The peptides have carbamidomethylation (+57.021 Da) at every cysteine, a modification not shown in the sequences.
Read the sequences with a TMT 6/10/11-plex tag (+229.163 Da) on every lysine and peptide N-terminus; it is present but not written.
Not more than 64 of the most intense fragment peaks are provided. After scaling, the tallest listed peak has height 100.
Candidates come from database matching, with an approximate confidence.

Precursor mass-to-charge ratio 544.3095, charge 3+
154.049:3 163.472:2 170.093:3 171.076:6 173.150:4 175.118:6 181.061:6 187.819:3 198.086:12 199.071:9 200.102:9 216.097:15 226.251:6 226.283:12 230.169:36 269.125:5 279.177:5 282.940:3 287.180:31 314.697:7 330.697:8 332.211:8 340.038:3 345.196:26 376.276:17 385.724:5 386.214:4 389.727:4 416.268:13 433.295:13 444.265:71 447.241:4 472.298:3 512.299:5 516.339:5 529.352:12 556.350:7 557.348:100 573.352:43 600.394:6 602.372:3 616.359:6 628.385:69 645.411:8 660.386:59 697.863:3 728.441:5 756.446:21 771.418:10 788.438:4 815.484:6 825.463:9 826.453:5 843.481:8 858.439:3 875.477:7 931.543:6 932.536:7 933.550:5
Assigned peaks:
int. GT(-h2o)G	198.09
int. AQ	200.10
int. QS	216.10
cleaved tag	230.17
y4(2+)	287.18
y5(2+)	330.70
b1	345.20
y1	376.28
y6-H2O(2+)	385.72
y6-NH3(2+)	386.21
a2	416.27
y2	433.30
b2	444.27
a3	529.35
b3	557.35
y4	573.35
a4	600.39
b4	628.39
y5	660.39
b5	756.45
y6-NH3	771.42
y6	788.44
a6	815.48
b6-H2O	825.46
b6-NH3	826.45
b6	843.48
y7	875.48
Ranking:
  DVIAQSQSGT(-h2o)GK (highly likely)
Formula: C64[13C]8H121N17[15N]2O23
Calculated mass: 1629.9092 Da
Backbone bonds with an ion: 10 of 11
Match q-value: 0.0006
From protein: Eukaryotic initiation factor 4A-III (EIF4A3, P38919)
Location: 77-88
Species: Homo sapiens

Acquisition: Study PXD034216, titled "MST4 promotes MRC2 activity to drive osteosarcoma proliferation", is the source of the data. The sample comes from Homo sapiens. Sample details: strain: SaOS-2; material: osteosarcoma cells; tmt mix: MST4 overexpression and empty vector control, three replicates each. Peptides were generated by digestion with trypsin. Run on Orbitrap Fusion, fragmented with HCD.